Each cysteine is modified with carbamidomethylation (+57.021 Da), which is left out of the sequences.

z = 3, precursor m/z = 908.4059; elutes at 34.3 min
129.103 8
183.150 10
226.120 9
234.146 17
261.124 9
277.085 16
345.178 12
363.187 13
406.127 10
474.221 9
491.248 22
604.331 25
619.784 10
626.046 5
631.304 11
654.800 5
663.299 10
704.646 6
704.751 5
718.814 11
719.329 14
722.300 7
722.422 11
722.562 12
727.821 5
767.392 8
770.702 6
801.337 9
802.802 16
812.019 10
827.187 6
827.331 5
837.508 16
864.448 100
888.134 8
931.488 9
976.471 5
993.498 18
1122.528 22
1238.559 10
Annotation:
mz,ion
234.146,y2+ +SK
363.187,y3+ +E
491.248,y4+ +Q
604.331,y5+ +L
767.392,y6+ +Y
864.448,y7+ +P
993.498,y8+ +E
1122.528,y9+ +E
1238.559,b11+
619.784,b11++
663.299,b12++ +S
727.821,b13++ +E
801.337,b14++ +M[Oxidation]
129.103,y1-H2O+
345.178,y3-H2O+
474.221,y4-NH3+
976.471,y8-NH3+
718.814,b13-H2O++
183.150,a2+
226.120,int(PQ)
261.124,int(PY)
277.085,int(EM[Oxidation])
406.127,int(EM[Oxidation]E)
631.304,int(PYLQE)
Likeliest peptide: LPQQDHTTTTDSEM[Oxidation]EEPYLQESK, 99%
Mods: oxidation on M14; Bonds covered: 11 of 22; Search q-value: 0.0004; Protein's organism: Homo sapiens

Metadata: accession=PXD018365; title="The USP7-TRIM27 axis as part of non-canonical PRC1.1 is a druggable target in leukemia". Organism(s): Homo sapiens. The study examines how the deubiquitinase USP7 and TRIM27 contribute to the non-canonical PRC1.1 Polycomb complex in leukemia cells. GFP-tagged Polycomb subunits or USP7 were pulled down from K562 nuclear extracts, and interactors were quantified label-free. Pull-downs compared USP7 inhibitor (P22077) treatment with DMSO vehicle. Cleavage enzyme: trypsin. Fragmentation was carried out by HCD, with Q Exactive as the instrument.